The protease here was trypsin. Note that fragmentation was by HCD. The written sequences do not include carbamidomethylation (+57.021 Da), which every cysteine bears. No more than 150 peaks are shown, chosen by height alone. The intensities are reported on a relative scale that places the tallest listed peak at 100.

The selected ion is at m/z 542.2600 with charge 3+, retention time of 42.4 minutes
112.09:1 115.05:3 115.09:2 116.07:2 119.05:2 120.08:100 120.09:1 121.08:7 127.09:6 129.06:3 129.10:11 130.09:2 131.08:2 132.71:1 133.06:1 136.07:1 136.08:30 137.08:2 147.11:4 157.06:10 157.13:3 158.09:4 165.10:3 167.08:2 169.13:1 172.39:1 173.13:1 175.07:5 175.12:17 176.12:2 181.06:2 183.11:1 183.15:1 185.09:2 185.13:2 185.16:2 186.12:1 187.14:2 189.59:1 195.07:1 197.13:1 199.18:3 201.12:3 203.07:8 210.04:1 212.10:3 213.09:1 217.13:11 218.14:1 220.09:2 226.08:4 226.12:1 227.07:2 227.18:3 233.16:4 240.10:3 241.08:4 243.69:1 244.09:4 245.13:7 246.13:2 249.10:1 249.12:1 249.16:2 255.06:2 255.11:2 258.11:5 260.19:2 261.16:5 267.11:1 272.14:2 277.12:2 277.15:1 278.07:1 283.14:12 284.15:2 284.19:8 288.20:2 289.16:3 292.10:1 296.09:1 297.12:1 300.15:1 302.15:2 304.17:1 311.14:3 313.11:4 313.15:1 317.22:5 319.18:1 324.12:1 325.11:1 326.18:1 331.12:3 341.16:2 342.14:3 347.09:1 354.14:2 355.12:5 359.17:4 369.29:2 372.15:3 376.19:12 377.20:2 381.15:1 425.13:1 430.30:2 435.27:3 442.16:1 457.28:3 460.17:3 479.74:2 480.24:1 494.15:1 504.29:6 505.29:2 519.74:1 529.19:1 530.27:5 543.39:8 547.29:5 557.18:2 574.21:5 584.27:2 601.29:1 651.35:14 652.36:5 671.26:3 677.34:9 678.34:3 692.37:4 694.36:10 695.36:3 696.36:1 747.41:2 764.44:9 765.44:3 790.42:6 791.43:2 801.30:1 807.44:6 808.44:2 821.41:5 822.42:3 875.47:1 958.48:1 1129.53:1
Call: SDQENPFIFK[Carbamyl]SNR
Confidence in the match: highly likely, 90%
Not ruled out: none found
Share of listed intensity explained: 50%
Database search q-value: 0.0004
Precursor neutral mass: 1623.758 Da
Explained peaks: [(112.09, "R-NH3 immonium"), (120.08, "F immonium"), (121.08, "F immonium M+1"), (158.09, "y1-NH3"), (175.07, "a2"), (175.12, "y1"), (176.12, "y1 M+1"), (203.07, "b2"), (212.10, "int NP"), (217.13, "int PF-CO"), (218.14, "int PF-CO M+1"), (233.16, "int FI-CO"), (240.10, "int QE-H2O"), (244.09, "int DQ"), (245.13, "int PF"), (246.13, "int PF M+1"), (258.11, "int QE"), (261.16, "int FI"), (272.14, "y2-NH3"), (289.16, "y2"), (313.11, "b3-H2O"), (319.18, "int FK[Carbamyl]"), (331.12, "b3"), (354.14, "int QEN-H2O"), (359.17, "y3-NH3"), (372.15, "int QEN"), (376.19, "y3"), (377.20, "y3 M+1"), (442.16, "b4-H2O"), (460.17, "b4"), (530.27, "y4-NH3"), (547.29, "y4"), (557.18, "b5-NH3"), (574.21, "b5"), (671.26, "b6"), (677.34, "y5-NH3"), (678.34, "y5-NH3 M+1"), (694.36, "y5"), (695.36, "y5 M+1"), (696.36, "y5 M+2"), (790.42, "y6-NH3"), (791.43, "y6-NH3 M+1"), (801.30, "b7-NH3"), (807.44, "y6"), (808.44, "y6 M+1")]